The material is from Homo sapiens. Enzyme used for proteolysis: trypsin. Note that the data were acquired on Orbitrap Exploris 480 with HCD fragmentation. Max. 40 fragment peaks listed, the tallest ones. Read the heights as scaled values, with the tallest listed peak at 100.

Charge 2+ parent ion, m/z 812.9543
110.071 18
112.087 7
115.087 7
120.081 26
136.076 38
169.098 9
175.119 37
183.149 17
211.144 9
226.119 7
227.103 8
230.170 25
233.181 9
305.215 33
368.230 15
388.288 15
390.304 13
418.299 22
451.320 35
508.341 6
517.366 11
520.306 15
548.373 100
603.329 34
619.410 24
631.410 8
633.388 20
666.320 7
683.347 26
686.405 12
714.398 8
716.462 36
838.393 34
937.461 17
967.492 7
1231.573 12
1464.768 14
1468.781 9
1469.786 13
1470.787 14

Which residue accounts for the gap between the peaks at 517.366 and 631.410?
The interval measures 114.044 and matches asparagine (N), residue mass 114.043.

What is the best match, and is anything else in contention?
1. [TMTpro]-LVNIYDSMPLR, almost certain

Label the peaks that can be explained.
Imm-R-NH3 112.087; Imm-Y 136.076; y_1 175.119; cleaved tag 305.215; y_3-NH3 368.230; a_1 390.304; b_1 418.299; b_2 517.366; y_5 603.329; b_3 631.410

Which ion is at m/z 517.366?
What appears at m/z 517.366 is b_2, namely the first 2 residues (LV), charge 1+.

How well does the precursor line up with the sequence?
Calc. m/z 812.9562, error -2.4 ppm.

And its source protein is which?
Exostosin-like 2 (EXTL2, Q9UBQ6), residues 300 to 310.